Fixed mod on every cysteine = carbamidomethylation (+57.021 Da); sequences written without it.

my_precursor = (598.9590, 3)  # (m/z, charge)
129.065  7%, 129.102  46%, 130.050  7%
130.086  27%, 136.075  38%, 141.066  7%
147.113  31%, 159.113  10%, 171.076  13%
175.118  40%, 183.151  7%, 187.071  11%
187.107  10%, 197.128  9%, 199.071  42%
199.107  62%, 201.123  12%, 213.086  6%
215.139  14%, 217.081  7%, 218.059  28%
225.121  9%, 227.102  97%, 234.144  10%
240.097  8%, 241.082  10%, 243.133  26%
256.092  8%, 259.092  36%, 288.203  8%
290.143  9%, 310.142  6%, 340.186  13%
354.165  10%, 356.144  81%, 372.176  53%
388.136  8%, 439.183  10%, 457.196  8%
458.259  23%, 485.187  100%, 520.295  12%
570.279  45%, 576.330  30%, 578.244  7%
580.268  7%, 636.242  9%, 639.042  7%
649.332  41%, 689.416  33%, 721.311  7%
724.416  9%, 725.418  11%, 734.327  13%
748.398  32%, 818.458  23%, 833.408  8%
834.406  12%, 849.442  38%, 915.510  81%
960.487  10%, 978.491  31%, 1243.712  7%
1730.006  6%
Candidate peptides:
1. VSSSSSESEPELTQLSK [0.90]
PTMs: none
Chemical formula: C73H123N19O33
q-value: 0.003
Organism: Mus musculus
Residues the ladder does not order: V1-S2, S3-E9, T13-L15
Annotation:
129.065  7% n/a, 129.102  46% y(1)-H2O, 130.050  7% n/a
130.086  27% y(1)-NH3, 136.075  38% n/a, 141.066  7% n/a
147.113  31% y(1), 159.113  10% a(2), 171.076  13% n/a
175.118  40% n/a, 183.151  7% n/a, 187.071  11% n/a
187.107  10% b(2), 197.128  9% n/a, 199.071  42% n/a
199.107  62% n/a, 201.123  12% n/a, 213.086  6% n/a
215.139  14% n/a, 217.081  7% n/a, 218.059  28% n/a
225.121  9% n/a, 227.102  97% n/a, 234.144  10% y(2)
240.097  8% n/a, 241.082  10% n/a, 243.133  26% n/a
256.092  8% n/a, 259.092  36% n/a, 288.203  8% n/a
290.143  9% n/a, 310.142  6% n/a, 340.186  13% n/a
354.165  10% n/a, 356.144  81% n/a, 372.176  53% n/a
388.136  8% n/a, 439.183  10% n/a, 457.196  8% n/a
458.259  23% y(8)++, 485.187  100% n/a, 520.295  12% n/a
570.279  45% n/a, 576.330  30% y(5), 578.244  7% n/a
580.268  7% n/a, 636.242  9% n/a, 639.042  7% n/a
649.332  41% n/a, 689.416  33% y(6), 721.311  7% n/a
724.416  9% n/a, 725.418  11% n/a, 734.327  13% n/a
748.398  32% n/a, 818.458  23% y(7), 833.408  8% n/a
834.406  12% n/a, 849.442  38% n/a, 915.510  81% y(8)
960.487  10% n/a, 978.491  31% n/a, 1243.712  7% n/a
1730.006  6% n/a

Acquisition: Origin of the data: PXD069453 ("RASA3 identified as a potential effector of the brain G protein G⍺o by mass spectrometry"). Sample organism: Mus musculus. The sample: material: whole brain lysate immunoprecipitate; treatment: control IgG IP; extract: gel plug in-gel tryptic digest. For digestion, trypsin was used. Tandem mass spectra were obtained on Q Exactive Plus by means of HCD fragmentation.